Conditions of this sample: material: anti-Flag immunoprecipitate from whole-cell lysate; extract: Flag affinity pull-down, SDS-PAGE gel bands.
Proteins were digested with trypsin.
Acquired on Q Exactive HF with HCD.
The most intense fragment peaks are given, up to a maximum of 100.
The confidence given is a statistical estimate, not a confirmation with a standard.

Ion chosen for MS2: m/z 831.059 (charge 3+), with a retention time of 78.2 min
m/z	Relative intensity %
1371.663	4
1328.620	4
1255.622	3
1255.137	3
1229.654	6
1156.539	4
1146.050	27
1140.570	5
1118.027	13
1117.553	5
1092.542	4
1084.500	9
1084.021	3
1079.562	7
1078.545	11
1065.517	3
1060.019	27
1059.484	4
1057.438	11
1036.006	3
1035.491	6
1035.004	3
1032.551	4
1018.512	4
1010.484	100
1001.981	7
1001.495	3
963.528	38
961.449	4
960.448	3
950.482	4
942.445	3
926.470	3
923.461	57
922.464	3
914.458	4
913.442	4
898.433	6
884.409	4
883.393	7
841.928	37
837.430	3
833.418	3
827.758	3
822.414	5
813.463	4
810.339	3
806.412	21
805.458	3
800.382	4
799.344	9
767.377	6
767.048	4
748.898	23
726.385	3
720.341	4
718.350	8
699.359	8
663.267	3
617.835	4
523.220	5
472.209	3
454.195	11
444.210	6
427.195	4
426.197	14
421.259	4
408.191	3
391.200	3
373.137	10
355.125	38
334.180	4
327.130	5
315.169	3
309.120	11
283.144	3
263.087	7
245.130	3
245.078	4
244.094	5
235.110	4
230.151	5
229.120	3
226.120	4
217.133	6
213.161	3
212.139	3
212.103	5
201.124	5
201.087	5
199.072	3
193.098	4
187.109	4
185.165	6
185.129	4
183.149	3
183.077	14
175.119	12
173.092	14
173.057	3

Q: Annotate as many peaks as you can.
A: 175.119 y_1 +R; 421.259 y_3 +FV; 805.458 y_7; 963.528 y_9 +GT; 1078.545 y_10 +D; 617.835 y_11++ +R; 699.359 y_12++ +Y; 748.898 y_13++ +V; 806.412 y_14++ +D; 841.928 y_15++ +A; 923.461 y_16++ +Y; 1010.484 y_17++ +C[Propionamide]; 1060.019 y_18++ +V; 1146.050 y_20++ +GD; 201.087 b_2 +EA; 373.137 b_4 +GD; 472.209 b_5 +V; 833.418 y_15-NH3++; 914.458 y_16-H2O++; 1001.981 y_17-NH3++; 183.077 b_2-H2O; 355.125 b_4-H2O; 454.195 b_5-H2O; 173.092 a_2; 444.210 a_5; 173.057 internal GD; 201.124 internal VE-CO; 229.120 internal VE; 235.110 internal YA; 244.094 internal AGD; 315.169 internal GTGV

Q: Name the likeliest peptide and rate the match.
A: EAGDVC[Propionamide]YADVYRDGTGVVEFVR, 0.90

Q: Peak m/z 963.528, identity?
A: m/z 963.528 represents y_9, namely the last 9 residues (GTGVVEFVR), charge 1+.

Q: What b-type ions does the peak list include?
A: b2, b4 and b5.

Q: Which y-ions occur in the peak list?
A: y1, y3, y7, y9, y10, y11, y12, y13, y14, y15, y16, y17, y18 and y20.

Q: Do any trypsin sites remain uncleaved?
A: 1 altogether: after R12.